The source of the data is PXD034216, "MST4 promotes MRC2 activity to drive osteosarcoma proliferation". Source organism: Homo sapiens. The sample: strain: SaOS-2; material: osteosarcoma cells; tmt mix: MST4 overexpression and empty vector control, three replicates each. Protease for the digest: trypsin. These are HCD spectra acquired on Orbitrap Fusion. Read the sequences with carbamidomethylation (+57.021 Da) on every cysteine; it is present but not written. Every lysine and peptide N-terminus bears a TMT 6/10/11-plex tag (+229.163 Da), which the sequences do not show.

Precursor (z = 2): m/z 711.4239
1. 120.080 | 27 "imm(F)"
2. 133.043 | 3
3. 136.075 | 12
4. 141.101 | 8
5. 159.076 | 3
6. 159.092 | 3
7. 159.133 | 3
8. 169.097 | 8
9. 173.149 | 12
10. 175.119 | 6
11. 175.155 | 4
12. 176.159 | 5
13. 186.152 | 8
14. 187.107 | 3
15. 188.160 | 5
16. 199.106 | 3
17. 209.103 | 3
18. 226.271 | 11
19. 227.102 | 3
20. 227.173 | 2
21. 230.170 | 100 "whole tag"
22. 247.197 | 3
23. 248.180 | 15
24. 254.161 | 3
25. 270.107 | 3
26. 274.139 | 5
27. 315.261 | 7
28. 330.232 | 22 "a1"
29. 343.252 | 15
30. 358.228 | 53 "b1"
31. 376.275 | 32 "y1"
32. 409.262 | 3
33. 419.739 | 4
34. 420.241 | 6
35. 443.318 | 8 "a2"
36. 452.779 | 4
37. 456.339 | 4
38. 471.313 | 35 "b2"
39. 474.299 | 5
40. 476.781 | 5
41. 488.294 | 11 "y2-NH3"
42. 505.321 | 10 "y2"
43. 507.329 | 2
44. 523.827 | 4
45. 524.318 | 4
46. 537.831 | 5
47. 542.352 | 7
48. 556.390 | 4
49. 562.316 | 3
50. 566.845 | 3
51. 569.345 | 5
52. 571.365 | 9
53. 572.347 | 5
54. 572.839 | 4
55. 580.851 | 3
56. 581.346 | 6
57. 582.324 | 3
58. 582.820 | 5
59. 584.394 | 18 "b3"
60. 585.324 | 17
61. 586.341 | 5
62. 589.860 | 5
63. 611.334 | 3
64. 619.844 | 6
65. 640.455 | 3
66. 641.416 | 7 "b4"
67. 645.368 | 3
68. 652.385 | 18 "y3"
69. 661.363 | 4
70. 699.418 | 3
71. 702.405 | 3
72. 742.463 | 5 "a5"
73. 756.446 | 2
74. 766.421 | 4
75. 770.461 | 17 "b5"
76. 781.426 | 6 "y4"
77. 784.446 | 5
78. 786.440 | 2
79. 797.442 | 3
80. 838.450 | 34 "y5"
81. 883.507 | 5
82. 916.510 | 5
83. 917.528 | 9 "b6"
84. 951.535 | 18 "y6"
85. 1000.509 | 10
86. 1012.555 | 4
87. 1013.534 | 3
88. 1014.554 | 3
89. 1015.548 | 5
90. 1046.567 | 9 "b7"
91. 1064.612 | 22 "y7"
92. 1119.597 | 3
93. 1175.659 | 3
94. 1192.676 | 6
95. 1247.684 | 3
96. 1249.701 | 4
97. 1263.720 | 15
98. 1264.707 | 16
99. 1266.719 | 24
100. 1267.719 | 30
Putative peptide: QLLGEFEK 0.99
Monoisotopic mass: 1420.8332 Da
Matched intensity: 50%
Bond coverage: 7 of 7
Protein's organism: Homo sapiens
Residues the ladder does not order: none